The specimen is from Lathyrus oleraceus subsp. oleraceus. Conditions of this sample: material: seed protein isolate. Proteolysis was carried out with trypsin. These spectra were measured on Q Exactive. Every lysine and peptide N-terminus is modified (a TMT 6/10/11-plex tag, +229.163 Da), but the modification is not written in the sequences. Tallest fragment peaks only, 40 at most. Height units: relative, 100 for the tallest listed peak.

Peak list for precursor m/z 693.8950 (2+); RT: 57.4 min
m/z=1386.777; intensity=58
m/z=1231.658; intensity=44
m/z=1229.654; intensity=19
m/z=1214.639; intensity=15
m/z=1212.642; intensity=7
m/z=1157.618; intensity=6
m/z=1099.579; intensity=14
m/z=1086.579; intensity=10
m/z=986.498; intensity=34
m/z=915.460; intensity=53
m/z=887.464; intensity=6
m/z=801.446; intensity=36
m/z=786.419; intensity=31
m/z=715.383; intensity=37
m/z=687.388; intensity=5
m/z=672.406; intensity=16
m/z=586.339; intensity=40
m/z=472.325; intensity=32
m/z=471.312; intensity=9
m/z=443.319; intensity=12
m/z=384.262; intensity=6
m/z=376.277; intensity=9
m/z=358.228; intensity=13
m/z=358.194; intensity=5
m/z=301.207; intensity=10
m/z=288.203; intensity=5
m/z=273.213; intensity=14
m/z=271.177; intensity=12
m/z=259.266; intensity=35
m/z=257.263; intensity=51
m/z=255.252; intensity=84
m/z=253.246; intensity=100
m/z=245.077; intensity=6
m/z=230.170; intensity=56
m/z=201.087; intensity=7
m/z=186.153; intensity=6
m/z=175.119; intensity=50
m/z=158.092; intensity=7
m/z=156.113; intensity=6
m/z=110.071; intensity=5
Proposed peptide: AGIDEAEALIR
Estimated confidence: 99%
Mods: only the fixed ones
Monoisotopic mass: 1385.7717 Da
Mass error: +2.7 ppm
Bonds covered: 10 of 10
Protein's organism: Pisum sativum
Measured neutral mass: 1385.775 Da
What each peak is:
y1	175.119
y2	288.203
y4	472.325
y6	672.406
y7	801.446
y10	1086.579
b1	301.207
b2	358.228
b3	471.312
b4	586.339
b5	715.383
b6	786.419
b7	915.460
b8	986.498
b9	1099.579
y1-NH3	158.092
y2-NH3	271.177
y3-NH3	384.262
a1	273.213
a3	443.319
a5	687.388
a7	887.464
precursor	1386.777
internal EA	201.087
internal DE	245.077
tag ion	230.170